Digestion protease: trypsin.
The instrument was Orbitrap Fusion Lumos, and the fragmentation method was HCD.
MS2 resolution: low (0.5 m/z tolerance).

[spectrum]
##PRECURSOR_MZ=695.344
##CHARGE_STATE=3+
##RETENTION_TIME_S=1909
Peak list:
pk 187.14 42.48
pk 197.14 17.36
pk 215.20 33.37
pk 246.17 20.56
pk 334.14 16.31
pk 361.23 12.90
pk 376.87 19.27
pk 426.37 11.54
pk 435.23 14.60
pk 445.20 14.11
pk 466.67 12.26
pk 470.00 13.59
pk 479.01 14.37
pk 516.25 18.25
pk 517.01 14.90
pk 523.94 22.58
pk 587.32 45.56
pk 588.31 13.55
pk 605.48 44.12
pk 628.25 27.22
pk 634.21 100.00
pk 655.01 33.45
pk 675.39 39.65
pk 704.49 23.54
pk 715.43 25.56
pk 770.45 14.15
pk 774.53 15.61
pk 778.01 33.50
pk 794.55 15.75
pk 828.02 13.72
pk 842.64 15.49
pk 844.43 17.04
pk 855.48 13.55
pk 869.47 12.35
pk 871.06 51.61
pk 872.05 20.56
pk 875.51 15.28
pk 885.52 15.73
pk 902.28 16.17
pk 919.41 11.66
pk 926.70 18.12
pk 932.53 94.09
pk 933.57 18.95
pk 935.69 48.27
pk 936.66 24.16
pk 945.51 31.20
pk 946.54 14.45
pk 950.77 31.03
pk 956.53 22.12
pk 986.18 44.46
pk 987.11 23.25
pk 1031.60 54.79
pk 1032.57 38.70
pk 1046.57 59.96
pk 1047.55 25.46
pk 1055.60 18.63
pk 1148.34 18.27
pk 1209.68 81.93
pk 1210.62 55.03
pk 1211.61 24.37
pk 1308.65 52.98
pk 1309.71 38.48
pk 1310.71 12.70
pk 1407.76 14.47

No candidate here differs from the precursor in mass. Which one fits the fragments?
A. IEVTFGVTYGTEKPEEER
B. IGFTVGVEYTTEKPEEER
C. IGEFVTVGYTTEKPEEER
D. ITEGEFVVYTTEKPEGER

Candidate D.

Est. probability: 0.99
Peak annotations: 361.23 [y3+], 587.32 [y5+], 715.43 [y6+], 844.43 [y7+], 945.51 [y8+], 1046.57 [y9+], 523.94 [y9++], 1209.68 [y10+], 605.48 [y10++], 1308.65 [y11+], 655.01 [y11++], 1407.76 [y12+], 704.49 [y12++], 470.00 [y12+++], 778.01 [y13++], 842.64 [y14++], 871.06 [y15++], 935.69 [y16++], 986.18 [y17++], 215.20 [b2+], 875.51 [b8+], 926.70 [y16-H2O++], 197.14 [b2-H2O+], 187.14 [a2+], 588.31 [y5+ isotope], 946.54 [y8+ isotope], 1047.55 [y9+ isotope], 1210.62 [y10+ isotope], 1309.71 [y11+ isotope]